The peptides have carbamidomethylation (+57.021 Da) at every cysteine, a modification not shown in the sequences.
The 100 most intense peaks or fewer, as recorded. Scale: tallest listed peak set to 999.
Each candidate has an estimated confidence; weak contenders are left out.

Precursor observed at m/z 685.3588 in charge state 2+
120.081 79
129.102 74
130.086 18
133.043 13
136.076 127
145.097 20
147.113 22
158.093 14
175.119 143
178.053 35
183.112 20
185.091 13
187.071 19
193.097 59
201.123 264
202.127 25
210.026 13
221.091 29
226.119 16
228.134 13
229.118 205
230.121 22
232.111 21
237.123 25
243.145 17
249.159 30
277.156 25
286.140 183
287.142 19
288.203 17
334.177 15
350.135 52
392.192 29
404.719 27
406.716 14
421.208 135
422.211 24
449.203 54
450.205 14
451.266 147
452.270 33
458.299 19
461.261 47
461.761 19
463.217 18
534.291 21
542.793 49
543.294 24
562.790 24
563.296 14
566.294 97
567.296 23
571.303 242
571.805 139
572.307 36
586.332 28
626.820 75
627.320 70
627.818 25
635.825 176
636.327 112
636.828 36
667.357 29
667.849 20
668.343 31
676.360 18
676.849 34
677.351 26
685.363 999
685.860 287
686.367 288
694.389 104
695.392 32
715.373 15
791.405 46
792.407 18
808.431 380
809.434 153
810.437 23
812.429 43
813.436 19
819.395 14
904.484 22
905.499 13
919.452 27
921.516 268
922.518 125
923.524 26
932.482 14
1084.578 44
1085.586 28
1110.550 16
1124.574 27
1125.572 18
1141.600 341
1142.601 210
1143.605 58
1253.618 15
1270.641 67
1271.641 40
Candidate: VEGYINKDYLR
Estimated confidence: confident
Mass error: -0.5 ppm
Share of listed intensity explained: 91%
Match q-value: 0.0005
Source protein: Serpin domain-containing protein (LOC127368456, A0A8C4H2Q1)
Species: Dicentrarchus labrax
Measured neutral mass: 1368.703 Da
Specificity: one end was not made by the enzyme
Order not shown by the fragments: none
Peak labels: 136.076 immonium Y, 158.093 y1-NH3, 175.119 y1, 187.071 int. EG, 193.097 int. GY-CO, 201.123 a2, 202.127 a2 M+1, 221.091 int. GY, 228.134 int. IN, 229.118 b2, 230.121 b2 M+1, 243.145 int. NK, 249.159 int. YI-CO, 277.156 int. YI, 286.140 b3, 287.142 b3 M+1, 288.203 y2, 334.177 int. GYI, 350.135 int. EGY, 404.719 y6++, 421.208 a4, 422.211 a4 M+1, 449.203 b4, 450.205 b4 M+1, 451.266 y3, 452.270 y3 M+1, 461.261 y7++, 461.761 y7++ M+1, 463.217 int. EGYI, 542.793 y8++, 543.294 y8++ M+1, 562.790 y9-NH3++, 563.296 y9-NH3++ M+1, 566.294 y4, 567.296 y4 M+1, 571.303 y9++, 571.805 y9++ M+1, 572.307 y9++ M+2, 626.820 y10-H2O++, 627.320 y10-H2O++ M+1, 627.818 y10-H2O++ M+2, 635.825 y10++, 636.327 y10++ M+1, 636.828 y10++ M+2, 676.360 precursor-H2O++, 676.849 precursor-NH3++, 677.351 precursor-NH3++ M+1, 685.363 precursor++, 685.860 precursor++ M+1, 686.367 precursor++ M+2, 694.389 y5, 695.392 y5 M+1, 791.405 y6-NH3, 792.407 y6-NH3 M+1, 808.431 y6, 809.434 y6 M+1, 810.437 y6 M+2, 904.484 y7-NH3, 919.452 b8, 921.516 y7, 922.518 y7 M+1, 923.524 y7 M+2, 1084.578 y8, 1085.586 y8 M+1, 1124.574 y9-NH3, 1125.572 y9-NH3 M+1, 1141.600 y9, 1142.601 y9 M+1, 1143.605 y9 M+2, 1253.618 y10-NH3, 1270.641 y10, 1271.641 y10 M+1

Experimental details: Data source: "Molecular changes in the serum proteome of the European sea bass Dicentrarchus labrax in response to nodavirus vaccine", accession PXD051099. Sampled organism(s): Dicentrarchus labrax. The study characterises the serum proteome of European sea bass by shotgun proteomics and compares serum from fish vaccinated against red-spotted grouper nervous necrosis nodavirus (RGNNV) with serum from unvaccinated fish. Sample conditions: material: blood serum. The protein sample was treated with trypsin for digestion. Spectra from Orbitrap Exploris 480.